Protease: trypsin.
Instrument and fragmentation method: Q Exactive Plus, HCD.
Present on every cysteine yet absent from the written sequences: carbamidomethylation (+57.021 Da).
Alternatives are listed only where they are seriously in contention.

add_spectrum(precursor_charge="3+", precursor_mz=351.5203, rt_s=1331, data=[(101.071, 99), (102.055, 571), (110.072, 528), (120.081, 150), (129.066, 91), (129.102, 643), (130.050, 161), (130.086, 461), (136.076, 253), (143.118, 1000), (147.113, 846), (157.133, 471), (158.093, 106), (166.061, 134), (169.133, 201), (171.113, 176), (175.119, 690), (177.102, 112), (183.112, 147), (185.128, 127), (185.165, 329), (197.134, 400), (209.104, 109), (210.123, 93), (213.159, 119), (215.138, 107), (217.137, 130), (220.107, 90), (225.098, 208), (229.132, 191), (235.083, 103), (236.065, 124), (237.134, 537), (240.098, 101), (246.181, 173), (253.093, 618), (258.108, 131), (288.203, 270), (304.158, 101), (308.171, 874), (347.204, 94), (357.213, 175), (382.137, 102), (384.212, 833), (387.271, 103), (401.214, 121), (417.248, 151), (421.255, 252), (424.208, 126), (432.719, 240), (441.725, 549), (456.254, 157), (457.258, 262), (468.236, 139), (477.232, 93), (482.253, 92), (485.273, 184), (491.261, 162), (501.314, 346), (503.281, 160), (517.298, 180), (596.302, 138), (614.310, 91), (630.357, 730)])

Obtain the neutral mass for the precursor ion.
Result 1051.539 Da; calc: (m/z − 1.00728) × 3.

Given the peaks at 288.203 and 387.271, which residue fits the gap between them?
Between the peaks lies a gap of 99.068, matching valine (V), for which the residue mass is 99.068.

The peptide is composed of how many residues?
9 residues.

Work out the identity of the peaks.
a2 (143.118), y6++ (384.212), y5 (630.357), y1 (175.119), immonium E (102.055), y7++ (441.725), immonium H (110.072), y4 (501.314), y2 (288.203), y7-H2O++ (432.719), b2 (171.113), y8++ (491.261), y1-NH3 (158.093), y3 (387.271), internal DHE (382.137), y8-H2O++ (482.253)

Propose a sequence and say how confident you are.
AVDHENVLR, high, 99%

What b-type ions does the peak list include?
b2.

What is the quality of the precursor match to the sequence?
Theoretical m/z = 351.5210, thus error = -1.9 ppm.

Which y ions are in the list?
y1, y2, y3, y4, y5, y6, y7 and y8.

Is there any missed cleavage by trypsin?
No.